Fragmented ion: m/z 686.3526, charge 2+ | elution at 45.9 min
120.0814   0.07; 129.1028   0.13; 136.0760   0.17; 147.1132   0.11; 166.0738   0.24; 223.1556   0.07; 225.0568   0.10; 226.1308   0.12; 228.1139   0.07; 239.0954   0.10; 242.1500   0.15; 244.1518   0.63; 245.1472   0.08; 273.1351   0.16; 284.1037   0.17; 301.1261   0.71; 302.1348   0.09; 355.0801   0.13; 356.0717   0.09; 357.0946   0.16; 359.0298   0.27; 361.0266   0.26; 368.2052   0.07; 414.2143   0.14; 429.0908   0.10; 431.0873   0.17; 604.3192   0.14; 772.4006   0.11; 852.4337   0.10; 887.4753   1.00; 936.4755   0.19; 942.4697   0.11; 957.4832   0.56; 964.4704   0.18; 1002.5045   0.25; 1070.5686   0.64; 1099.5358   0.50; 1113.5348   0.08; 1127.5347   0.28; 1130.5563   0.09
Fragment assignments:
Imm-F 120.0814
b3 242.1500
int PNR 368.2052
b8 852.4337
y8 887.4753
y9 1002.5045
y10-NH3 1113.5348
y10 1130.5563
Proposed sequence: AGLQDPNRPIGSF
ID confidence: medium
Measured neutral mass: 1370.691 Da

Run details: organism=Brucella abortus. Experimental condition: strain: 104-M; material: cells. Digestion: trypsin. MS/MS acquired on Q Exactive.